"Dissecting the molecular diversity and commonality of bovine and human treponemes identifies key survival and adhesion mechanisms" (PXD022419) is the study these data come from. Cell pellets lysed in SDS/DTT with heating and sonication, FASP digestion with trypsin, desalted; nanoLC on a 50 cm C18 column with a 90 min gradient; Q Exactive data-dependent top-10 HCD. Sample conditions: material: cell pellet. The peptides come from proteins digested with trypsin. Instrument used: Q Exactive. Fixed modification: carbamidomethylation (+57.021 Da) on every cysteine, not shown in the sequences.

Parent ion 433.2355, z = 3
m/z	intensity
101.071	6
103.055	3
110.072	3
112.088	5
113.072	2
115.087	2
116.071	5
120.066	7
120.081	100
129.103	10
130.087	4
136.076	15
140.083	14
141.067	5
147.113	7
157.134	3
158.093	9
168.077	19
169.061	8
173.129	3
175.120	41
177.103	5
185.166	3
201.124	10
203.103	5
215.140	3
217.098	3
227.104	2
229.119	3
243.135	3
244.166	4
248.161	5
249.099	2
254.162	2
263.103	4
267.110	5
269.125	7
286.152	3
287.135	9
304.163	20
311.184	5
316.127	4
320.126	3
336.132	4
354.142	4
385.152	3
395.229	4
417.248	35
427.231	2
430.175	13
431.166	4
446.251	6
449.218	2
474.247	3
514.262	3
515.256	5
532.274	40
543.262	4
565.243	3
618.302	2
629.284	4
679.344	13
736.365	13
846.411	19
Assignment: unassigned